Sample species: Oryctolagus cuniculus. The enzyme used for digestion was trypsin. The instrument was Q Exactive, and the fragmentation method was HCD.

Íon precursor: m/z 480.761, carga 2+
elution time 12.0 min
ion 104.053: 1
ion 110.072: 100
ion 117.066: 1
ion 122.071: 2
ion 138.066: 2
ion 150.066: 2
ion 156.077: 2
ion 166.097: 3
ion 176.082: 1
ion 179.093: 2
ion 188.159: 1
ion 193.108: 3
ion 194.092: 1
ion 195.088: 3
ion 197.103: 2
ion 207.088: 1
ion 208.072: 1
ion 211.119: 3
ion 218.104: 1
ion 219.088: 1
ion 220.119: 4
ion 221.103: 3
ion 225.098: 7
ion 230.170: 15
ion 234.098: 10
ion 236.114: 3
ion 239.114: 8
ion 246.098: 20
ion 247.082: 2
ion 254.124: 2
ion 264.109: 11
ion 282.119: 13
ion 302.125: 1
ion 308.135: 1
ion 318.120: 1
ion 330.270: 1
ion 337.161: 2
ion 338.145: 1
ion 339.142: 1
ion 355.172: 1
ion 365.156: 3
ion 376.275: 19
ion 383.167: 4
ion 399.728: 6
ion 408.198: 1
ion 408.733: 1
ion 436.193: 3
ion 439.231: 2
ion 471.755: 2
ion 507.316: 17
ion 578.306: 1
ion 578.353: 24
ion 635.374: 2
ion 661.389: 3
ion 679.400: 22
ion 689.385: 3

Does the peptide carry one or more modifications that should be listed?
Yes. To be listed: a TMT 6/10/11-plex tag on K7.

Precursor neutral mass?
959.507 Da, where the mass equals 2 times (m/z − 1.00728).

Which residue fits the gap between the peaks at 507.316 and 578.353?
The separation is 71.037, consistent with alanine (A) at residue mass 71.037.

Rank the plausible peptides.
GSHTAMK[TMT6plex]
Match confidence: firm, 98%

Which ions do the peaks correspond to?
104.053,immonium M
110.072,immonium H
117.066,a2
197.103,int. SH-CO
207.088,int. SH-H2O
211.119,int. HT-CO
221.103,int. HT-H2O
225.098,int. SH
230.170,intact tag
239.114,int. HT
254.124,a3
264.109,b3-H2O
282.119,b3
355.172,a4
365.156,b4-H2O
376.275,y1
383.167,b4
399.728,y5-H2O^2+
408.733,y5^2+
436.193,b5-H2O
471.755,precursor-H2O^2+
507.316,y2
578.353,y3
661.389,y4-H2O
679.400,y4